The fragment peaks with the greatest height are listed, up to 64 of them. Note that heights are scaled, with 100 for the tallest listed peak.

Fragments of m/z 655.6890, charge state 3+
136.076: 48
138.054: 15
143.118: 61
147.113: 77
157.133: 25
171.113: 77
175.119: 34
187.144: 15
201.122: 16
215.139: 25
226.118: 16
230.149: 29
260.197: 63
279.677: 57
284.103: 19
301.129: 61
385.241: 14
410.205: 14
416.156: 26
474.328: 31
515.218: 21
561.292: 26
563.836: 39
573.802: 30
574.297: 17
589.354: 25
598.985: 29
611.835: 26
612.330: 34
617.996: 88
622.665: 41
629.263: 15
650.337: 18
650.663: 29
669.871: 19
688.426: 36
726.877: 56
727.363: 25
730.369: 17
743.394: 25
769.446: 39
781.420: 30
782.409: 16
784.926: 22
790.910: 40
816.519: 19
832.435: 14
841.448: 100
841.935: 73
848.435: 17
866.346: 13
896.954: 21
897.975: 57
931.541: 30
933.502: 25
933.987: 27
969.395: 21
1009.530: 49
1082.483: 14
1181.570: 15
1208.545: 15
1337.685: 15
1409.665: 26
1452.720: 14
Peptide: VAITKDDYQDKVDTILK
How sure: almost certain, 99%
Molecular formula: C87H145N21O30
Calculated mass: 1964.0466 Da
Measured neutral mass: 1964.045 Da
Marked peaks: 136.076: imm Y, 143.118: a2, 147.113: y1, 171.113: b2, 187.144: y3++, 215.139: internal-IT, 230.149: internal-TK, 260.197: y2, 385.241: b4, 474.328: y4, 561.292: y14+++, 589.354: y5, 598.985: y15+++, 611.835: y10++, 612.330: y10++ iso1, 622.665: y16+++, 688.426: y6, 743.394: b7, 790.910: y13++, 816.519: y7, 832.435: y14-H2O++, 897.975: y15++, 931.541: y8, 933.502: y16++, 1337.685: y11, 1452.720: y12

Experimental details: Source species: Maribacter sp. MAR_2009_72. Recorded for this sample: strain: MAR_2009_72 (DSM 29384); material: cells; medium: HaHa_100V with 0.3 g/L casamino acids; treatment: galactose; dose: 2 g/L; time: harvest at OD600 0.25. Enzymatic digestion was performed using trypsin. Run on Q Exactive HF, fragmented with HCD.